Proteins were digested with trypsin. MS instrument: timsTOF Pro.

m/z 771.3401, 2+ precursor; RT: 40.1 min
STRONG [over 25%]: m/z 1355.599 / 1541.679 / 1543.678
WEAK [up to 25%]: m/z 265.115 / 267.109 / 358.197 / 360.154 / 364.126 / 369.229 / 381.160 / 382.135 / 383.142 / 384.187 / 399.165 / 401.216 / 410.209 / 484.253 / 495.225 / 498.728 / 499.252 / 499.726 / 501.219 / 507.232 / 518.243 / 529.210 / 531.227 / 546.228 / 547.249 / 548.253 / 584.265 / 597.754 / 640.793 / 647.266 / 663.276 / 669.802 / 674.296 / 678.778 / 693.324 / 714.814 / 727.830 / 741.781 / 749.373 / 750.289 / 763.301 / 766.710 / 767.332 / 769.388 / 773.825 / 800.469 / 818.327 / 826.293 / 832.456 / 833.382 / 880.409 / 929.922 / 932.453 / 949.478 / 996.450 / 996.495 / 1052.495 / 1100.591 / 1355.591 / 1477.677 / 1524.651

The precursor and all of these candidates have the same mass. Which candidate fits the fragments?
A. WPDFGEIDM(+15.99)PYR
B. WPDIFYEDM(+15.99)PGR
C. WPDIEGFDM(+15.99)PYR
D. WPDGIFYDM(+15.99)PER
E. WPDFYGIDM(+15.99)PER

Answer: E

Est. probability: 0.99
Identified fragments: 381.160: b3-H2O; 384.187: y3-NH3; 399.165: b3; 401.216: y3; 484.253: y4-CH4SO; 498.728: y8^2; 518.243: a4; 531.227: y4-NH3; 546.228: b4; 548.253: y4; 663.276: y5; 769.388: y7-CH4SO; 833.382: y7; 932.453: y8-CH4SO; 996.450: y8; 1355.591: y11; 1541.679: prec